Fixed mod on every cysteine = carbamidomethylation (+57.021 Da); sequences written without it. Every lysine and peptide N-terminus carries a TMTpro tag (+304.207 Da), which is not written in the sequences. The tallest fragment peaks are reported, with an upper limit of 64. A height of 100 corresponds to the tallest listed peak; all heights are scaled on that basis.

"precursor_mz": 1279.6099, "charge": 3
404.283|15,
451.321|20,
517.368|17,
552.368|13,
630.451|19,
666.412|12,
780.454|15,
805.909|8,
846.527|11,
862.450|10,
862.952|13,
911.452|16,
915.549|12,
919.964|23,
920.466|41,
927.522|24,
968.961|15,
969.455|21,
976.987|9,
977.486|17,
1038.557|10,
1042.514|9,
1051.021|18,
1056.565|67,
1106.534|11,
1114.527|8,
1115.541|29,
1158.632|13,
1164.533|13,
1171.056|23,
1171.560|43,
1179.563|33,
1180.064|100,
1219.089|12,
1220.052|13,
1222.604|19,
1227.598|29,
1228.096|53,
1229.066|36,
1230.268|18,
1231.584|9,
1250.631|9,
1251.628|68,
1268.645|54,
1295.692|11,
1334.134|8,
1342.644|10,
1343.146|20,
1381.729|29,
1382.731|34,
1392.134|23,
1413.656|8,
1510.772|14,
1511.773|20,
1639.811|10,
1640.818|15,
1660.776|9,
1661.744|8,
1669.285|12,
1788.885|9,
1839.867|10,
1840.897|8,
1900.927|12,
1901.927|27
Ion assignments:
- y1, 451.321
- y2, 552.368
- y3, 666.412
- y4, 780.454
- y5, 927.522
- y6, 1056.565
- y8, 1268.645
- y9, 1381.729
- y10, 1510.772
- y11, 1639.811
- y13, 1900.927
- b1, 404.283
- b2, 517.368
- b3, 630.451
- b5, 846.527
- b14^2+, 968.961
- y6-H2O, 1038.557
- y8-H2O, 1250.631
- y8-NH3, 1251.628
- b6-H3PO4, 915.549
- b8-H3PO4, 1158.632
- b9-H3PO4, 1295.692
- b10-H3PO4, 1382.731
- b12-H3PO4^2+, 805.909
- b13-H3PO4^2+, 862.450
- b14-H3PO4^2+, 919.964
- b15-H3PO4^2+, 976.987
- b18-H3PO4^2+, 1179.563
- b13-H3PO4^2+ isotope, 862.952
- b14-H3PO4^2+ isotope, 920.466
- b14^2+ isotope, 969.455
- b15-H3PO4^2+ isotope, 977.486
- y10 isotope, 1511.773
- y11 isotope, 1640.818
Candidates: {"VILSES(+79.97)NEHSNNLDNFEEIPDEFNNTK": "95%"}
Chemical formula: C150[13C]14H253N38[15N]4O61P; Share of listed intensity explained: 54%; Cleavages seen: 15 of 26; Protein match: Vacuolar protein sorting-associated protein 9, putative (PF3D7_0815800, Q8IAZ5); Organism: Plasmodium falciparum

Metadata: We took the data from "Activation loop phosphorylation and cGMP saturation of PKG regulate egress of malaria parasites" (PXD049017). Organism of origin: Plasmodium falciparum 3D7. Saponin-lysed schizonts, urea extraction, LysC/trypsin digestion, TMTpro 18-plex labelling, SMOAC (TiO2 and Fe-NTA) phosphopeptide enrichment, high-pH reversed-phase fractionation; nanoLC on 50 cm EASY-Spray column, Orbitrap DDA with HCD MS2 and SPS MS3. Recorded for this sample: strain: 3D7; material: schizonts; treatment: compound 2 for 2 h then washout for 15 min; extract: phosphopeptides (SMOAC TiO2 and Fe-NTA), high pH reversed-phase fraction; tmt mix: PKG-GFP control, pkg T695A and pkg T695E lines (rapamycin treated), 3 biological x 2 technical replicates; fraction: 4. Proteolytic enzyme: trypsin. The measurements used Orbitrap Eclipse as the mass spectrometer and CID for fragmentation.